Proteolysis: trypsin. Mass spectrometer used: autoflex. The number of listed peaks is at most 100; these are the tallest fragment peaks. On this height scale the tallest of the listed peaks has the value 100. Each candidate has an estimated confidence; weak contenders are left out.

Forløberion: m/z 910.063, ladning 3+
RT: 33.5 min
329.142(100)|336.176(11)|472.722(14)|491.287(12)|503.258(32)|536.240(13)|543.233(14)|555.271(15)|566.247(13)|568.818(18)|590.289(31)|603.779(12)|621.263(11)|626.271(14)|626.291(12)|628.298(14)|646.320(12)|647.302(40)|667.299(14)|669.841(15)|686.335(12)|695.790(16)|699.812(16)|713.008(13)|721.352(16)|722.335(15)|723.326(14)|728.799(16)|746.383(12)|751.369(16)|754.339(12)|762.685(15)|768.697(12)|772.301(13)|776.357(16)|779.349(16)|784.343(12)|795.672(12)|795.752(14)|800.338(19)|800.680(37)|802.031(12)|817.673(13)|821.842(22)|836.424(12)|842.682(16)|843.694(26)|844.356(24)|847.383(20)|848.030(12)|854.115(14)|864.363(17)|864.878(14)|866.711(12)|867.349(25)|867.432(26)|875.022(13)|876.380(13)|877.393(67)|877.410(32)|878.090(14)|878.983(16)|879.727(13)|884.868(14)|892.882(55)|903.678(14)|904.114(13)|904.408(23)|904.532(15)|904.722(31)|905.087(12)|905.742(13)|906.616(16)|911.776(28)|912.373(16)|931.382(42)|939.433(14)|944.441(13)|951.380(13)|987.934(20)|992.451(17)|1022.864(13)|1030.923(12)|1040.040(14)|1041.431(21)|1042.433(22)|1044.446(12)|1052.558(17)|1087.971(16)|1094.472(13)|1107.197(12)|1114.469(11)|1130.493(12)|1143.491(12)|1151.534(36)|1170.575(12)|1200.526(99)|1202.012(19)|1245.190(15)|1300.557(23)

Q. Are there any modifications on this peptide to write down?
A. Yes - phosphorylation on S10.

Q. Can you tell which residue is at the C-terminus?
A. Arginine (R)

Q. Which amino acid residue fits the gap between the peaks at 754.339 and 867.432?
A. The gap is 113.093, which matches leucine or isoleucine (L/I), residue mass 113.084.

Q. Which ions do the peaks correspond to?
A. {"y5": 503.258, "y6": 590.289, "y7": 647.302, "y8": 776.357, "y9": 847.383, "y10": 944.441, "y10(2+)": 472.722, "y12": 1130.493, "y15(2+)": 722.335, "y18(2+)": 931.382, "y19(2+)": 987.934, "y23(2+)": 1200.526, "y24(3+)": 843.694, "y25(2+)": 1300.557, "b4": 329.142, "b7": 626.271, "b8": 754.339, "b9": 867.432, "b13(2+)": 699.812, "b16(2+)": 864.363, "b17(2+)": 892.882, "b20(2+)": 1041.431, "y13-H2O(2+)": 621.263, "y22-NH3(2+)": 1143.491, "y23-H3PO4(2+)": 1151.534, "b14-H3PO4(2+)": 686.335, "b20-H3PO4(2+)": 992.451, "prec-H3PO4(3+)": 877.410, "prec-NH3(3+)": 904.408}

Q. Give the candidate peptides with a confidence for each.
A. GAAEPEAQLS(ph)NHLAEEGPAEGSGEAAR (99%)